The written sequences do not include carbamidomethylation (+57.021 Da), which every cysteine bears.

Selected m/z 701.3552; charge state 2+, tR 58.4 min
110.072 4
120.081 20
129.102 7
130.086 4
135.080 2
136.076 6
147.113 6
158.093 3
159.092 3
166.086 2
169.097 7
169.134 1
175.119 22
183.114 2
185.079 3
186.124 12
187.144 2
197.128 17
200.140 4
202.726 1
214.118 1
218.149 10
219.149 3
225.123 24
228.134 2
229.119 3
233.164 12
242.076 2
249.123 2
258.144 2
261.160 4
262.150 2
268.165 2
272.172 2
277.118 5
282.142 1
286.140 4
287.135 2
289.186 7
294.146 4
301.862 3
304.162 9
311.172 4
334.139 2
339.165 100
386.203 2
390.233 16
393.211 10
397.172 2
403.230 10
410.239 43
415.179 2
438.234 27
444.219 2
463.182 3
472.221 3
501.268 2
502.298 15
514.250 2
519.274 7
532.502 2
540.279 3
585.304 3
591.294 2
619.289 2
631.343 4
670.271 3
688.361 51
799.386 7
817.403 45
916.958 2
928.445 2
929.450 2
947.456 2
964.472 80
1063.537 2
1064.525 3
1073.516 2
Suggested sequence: [-17.0265]-QLNVFEGEVVER
Match confidence: 0.99
Close rivals: none close
PTMs: cyclisation to pyroglutamate on the N-terminus; Theoretical neutral mass: 1400.6936 Da; Mass error: +1.6 ppm; Share of listed intensity explained: 76%; Bond coverage: 10 of 11; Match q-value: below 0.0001; Observed mass: 1400.696 Da
Interpreted peaks: 120.081 -> Imm-F; 158.093 -> y1-NH3; 175.119 -> y1; 186.124 -> int. NV-CO; 197.128 -> a2; 200.140 -> int. LN-CO; 214.118 -> int. NV; 225.123 -> b2; 228.134 -> int. LN; 229.119 -> int. EV; 249.123 -> int. FE-CO; 277.118 -> int. FE; 286.140 -> int. GEV; 287.135 -> y2-NH3; 304.162 -> y2; 311.172 -> a3; 334.139 -> int. FEG; 339.165 -> b3; 386.203 -> y3-NH3; 403.230 -> y3; 410.239 -> a4; 415.179 -> int. EGEV; 438.234 -> b4; 463.182 -> int. FEGE; 502.298 -> y4; 585.304 -> b5; 631.343 -> y5; 688.361 -> y6; 799.386 -> y7-H2O; 817.403 -> y7; 964.472 -> y8; 1063.537 -> y9

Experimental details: The digest was prepared with trypsin. Mass spectrometer Q Exactive, fragmentation HCD.